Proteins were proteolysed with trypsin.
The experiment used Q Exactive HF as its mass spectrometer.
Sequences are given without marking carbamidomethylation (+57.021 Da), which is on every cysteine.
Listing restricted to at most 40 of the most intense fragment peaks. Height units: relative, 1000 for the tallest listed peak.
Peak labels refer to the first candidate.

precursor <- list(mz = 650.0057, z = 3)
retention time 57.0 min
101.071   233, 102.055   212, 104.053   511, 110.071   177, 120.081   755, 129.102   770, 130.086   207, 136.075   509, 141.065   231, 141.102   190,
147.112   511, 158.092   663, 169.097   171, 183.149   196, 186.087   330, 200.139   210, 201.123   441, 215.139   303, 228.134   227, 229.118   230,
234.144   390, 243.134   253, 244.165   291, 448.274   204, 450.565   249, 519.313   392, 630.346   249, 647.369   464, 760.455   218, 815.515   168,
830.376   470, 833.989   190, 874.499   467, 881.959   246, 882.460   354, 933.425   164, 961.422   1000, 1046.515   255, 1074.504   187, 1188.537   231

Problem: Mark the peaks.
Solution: 147.112 [y1]; 234.144 [y2]; 448.274 [y4]; 519.313 [y5]; 647.369 [y6]; 760.455 [y7]; 874.499 [y8]; 881.959 [y15²⁺]; 186.087 [b2]; 830.376 [b7]; 961.422 [b8]; 1074.504 [b9]; 1188.537 [b10]; 129.102 [y1-H2O]; 130.086 [y1-NH3]; 630.346 [y6-NH3]; 158.092 [a2]; 933.425 [a8]; 1046.515 [a9]; 200.139 [int(IN-CO)]; 201.123 [int(IS)]; 215.139 [int(TI)]; 228.134 [int(IN)]; 101.071 [imm. Q]; 102.055 [imm. E]; 104.053 [imm. M]; 882.460 [y15²⁺+i]

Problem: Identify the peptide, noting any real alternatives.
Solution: {"NAMLRDEMINLQATISK": 0.99}

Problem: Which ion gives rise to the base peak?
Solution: The ion b8 accounts for m/z 961.422: the first 8 residues (NAMLRDEM), charge 1+.

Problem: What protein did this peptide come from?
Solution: Major antigen-like (LOC116302483, A0A6P8IMP2, Actinia tenebrosa), residues 2606 to 2622.

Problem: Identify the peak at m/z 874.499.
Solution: m/z 874.499 is due to y8, that is, the last 8 residues (NLQATISK), charge 1+.